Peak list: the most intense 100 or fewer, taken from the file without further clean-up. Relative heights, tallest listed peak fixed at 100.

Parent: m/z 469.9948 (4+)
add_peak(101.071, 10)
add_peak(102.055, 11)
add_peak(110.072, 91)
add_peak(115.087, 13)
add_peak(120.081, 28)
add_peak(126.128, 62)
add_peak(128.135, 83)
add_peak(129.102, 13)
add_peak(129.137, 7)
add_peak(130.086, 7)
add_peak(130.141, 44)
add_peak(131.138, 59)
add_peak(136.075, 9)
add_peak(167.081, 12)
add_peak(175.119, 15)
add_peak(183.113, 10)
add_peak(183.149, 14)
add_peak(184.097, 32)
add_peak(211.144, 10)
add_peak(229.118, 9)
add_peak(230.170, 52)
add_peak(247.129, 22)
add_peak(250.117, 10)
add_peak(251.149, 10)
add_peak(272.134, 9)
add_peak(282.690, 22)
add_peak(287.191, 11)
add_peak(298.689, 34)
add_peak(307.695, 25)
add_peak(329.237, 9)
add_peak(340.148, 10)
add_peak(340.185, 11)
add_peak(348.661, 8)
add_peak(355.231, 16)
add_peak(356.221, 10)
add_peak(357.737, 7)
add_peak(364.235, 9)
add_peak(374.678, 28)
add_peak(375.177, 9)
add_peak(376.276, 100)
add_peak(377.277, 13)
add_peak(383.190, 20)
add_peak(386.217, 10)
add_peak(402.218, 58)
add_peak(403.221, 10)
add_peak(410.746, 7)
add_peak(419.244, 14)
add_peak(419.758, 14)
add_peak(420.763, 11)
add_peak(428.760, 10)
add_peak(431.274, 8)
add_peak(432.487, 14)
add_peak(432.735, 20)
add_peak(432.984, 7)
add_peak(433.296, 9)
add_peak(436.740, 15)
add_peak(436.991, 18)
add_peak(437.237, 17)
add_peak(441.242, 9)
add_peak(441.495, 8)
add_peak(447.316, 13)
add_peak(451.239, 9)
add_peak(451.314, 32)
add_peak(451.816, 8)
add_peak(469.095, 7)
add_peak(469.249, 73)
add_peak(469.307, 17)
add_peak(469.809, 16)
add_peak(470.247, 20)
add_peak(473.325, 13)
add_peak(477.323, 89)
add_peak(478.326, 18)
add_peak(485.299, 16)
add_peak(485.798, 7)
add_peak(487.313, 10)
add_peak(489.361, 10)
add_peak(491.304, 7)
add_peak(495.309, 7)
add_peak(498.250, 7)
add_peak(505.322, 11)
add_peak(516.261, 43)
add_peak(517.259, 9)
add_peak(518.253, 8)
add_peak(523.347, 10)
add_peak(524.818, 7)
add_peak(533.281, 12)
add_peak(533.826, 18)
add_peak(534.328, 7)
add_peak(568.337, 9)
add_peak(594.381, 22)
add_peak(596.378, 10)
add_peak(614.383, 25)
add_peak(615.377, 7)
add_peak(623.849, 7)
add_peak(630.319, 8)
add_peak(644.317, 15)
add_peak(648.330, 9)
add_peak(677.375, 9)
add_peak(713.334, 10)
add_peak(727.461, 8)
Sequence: [TMT6plex]-GDNQS[Phospho]PIELHTK[TMT6plex] - 99%
Precursor error: +0.2 ppm; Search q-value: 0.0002; Observed mass: 1875.950 Da
Annotation:
* 376.276 = y1
* 110.072 = imm. H
* 477.323 = y2
* 128.135 = reporter ion
* 126.128 = reporter ion
* 131.138 = reporter ion
* 402.218 = b2
* 230.170 = intact tag
* 130.141 = reporter ion
* 516.261 = b3
* 298.689 = y3-H2O²⁺
* 307.695 = y3²⁺
* 614.383 = y3
* 533.826 = y7²⁺
* 478.326 = y2 iso1
* 355.231 = y4-H2O²⁺
* 485.299 = y6²⁺
* 644.317 = b4
* 183.149 = int(PI-CO)
* 377.277 = y1 iso1
* 102.055 = imm. E
* 340.185 = int(PIE)
* 287.191 = b1
* 251.149 = int(LH)
* 428.760 = y5²⁺
* 403.221 = b2 iso1
* 596.378 = y3-H2O
* 211.144 = int(PI)
* 356.221 = y7³⁺
* 101.071 = imm. Q
* 713.334 = b5-H3PO4
* 364.235 = y4²⁺
* 568.337 = y8-H3PO4²⁺
* 727.461 = y4
* 498.250 = b3-H2O
* 485.798 = y6²⁺ iso1
* 129.137 = reporter ion
* 524.818 = y7-H2O²⁺
* 534.328 = y7²⁺ iso1

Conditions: Derived from Mus musculus. Sample conditions: material: liver; extract: phosphopeptides (IMAC enrichment). The sample was digested using trypsin. Acquisition: HCD on Q Exactive Plus.